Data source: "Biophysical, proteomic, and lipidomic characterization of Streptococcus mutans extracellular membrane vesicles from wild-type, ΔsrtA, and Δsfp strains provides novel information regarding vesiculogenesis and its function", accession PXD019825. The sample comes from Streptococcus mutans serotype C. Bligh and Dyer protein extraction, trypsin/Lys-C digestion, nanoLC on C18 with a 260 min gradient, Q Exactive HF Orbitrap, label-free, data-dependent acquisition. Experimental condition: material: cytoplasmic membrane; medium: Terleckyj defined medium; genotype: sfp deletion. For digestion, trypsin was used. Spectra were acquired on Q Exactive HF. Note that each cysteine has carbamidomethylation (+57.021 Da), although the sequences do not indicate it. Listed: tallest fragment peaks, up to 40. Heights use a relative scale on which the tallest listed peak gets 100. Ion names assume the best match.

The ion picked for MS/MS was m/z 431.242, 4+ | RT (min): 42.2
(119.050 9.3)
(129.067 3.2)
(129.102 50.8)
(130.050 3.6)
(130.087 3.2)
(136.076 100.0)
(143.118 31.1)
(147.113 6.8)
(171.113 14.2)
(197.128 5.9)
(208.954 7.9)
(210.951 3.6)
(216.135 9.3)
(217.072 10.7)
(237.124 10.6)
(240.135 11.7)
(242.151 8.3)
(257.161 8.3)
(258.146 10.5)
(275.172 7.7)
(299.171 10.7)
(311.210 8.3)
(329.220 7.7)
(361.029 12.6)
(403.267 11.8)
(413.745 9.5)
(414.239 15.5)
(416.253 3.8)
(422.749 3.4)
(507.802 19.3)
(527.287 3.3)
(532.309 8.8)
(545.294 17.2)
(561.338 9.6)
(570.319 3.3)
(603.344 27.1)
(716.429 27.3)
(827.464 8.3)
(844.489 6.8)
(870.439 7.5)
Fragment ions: 136.076 imm. Y, 129.102 y1-H2O, 143.118 GL-CO internal, 716.429 y6, 603.344 y5, 507.802 y9^2, 545.294 b5, 414.239 y7-NH3^2, 171.113 GL internal, 403.267 y3, 299.171 GLQ internal, 258.146 y2-NH3, 413.745 y7-H2O^2, 216.135 b2, 532.309 y4, 257.161 y2-H2O, 242.151 LQ internal, 311.210 b3-H2O, 827.464 y7-NH3, 275.172 y2, 329.220 b3, 147.113 y1, 844.489 y7, 416.253 b4, 422.749 y7^2, 527.287 b5-H2O, 130.087 y1-NH3
Potential peptides:
  SKLSEYGLQLAEKQK (0.99)
Mods: none
Backbone bonds with an ion: 12 of 14
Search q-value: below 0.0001
Protein's organism: Streptococcus mutans
Order taken from the database: S1-K2, G7-L8